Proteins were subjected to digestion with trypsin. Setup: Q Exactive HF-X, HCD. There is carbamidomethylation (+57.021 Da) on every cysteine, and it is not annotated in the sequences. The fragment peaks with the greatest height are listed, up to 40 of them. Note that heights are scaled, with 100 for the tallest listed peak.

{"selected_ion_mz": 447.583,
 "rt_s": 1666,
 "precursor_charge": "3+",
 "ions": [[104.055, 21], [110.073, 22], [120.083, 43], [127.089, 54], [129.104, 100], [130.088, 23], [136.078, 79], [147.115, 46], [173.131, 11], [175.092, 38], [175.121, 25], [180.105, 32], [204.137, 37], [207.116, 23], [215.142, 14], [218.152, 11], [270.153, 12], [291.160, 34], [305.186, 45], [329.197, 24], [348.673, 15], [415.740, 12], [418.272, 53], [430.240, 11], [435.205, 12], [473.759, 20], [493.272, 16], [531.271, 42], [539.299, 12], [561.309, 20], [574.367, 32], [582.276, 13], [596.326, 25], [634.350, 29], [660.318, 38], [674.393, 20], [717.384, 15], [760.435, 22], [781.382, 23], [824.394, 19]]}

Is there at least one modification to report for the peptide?
Modified: yes (deamidation on N5).

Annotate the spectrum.
y1 +K at 147.115 | y2 +G at 204.137 | y3 +T at 305.186 | y4 +L at 418.272 | y6 +GV at 574.367 | y8 +DA at 760.435 | b5²⁺ at 291.160 | b6²⁺ +D at 348.673 | b8 +AG at 824.394 | y1-H2O at 129.104 | y1-NH3 at 130.088 | imm(H) at 110.073

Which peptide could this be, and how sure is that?
LKHSN(deam)DAGVLTGK (prob. 0.90)

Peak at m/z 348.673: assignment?
m/z: 348.673 | Ion: b6²⁺ | Description: the first 6 residues (LKHSND), charge 2+